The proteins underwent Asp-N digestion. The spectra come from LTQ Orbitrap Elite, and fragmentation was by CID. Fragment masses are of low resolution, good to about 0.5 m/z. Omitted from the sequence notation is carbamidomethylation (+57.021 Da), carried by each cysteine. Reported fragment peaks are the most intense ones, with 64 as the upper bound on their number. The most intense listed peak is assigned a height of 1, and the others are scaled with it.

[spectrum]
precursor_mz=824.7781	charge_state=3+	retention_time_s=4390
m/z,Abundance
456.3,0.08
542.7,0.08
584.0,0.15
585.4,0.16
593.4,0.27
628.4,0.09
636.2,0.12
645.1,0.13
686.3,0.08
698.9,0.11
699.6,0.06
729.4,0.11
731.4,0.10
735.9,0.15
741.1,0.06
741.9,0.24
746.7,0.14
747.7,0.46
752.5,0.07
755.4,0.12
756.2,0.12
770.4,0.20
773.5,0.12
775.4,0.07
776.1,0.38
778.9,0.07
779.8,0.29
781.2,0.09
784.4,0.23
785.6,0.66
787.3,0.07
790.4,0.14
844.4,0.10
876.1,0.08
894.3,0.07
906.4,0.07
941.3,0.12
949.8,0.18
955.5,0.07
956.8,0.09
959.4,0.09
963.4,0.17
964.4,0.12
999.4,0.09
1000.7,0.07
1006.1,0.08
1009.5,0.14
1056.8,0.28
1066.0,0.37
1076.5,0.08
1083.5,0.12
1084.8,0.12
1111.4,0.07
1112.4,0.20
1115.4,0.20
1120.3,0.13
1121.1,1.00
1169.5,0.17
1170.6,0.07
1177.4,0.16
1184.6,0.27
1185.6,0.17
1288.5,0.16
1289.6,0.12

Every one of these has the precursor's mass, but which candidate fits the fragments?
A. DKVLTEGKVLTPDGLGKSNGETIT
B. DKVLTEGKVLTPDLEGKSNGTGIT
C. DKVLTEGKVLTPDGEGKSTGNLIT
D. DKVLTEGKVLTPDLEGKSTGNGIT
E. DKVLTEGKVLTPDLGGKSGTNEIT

Candidate E: DKVLTEGKVLTPDLGGKSGTNEIT.

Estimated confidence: 99%
Fragment matches:
mz,ion
456.3,b4
645.1,y13^2
686.3,b6
698.9,b13^2
747.7,b22^3
755.4,b14^2
784.4,b15^2
894.3,y18^2
906.4,y9
963.4,y10
964.4,y10 M+1
999.4,b20^2
1066.0,y21^2
1076.5,y11
1083.5,b10
1115.4,y22^2
1177.4,b23^2
1184.6,b11
1185.6,b11 M+1
1288.5,y13
1289.6,y13 M+1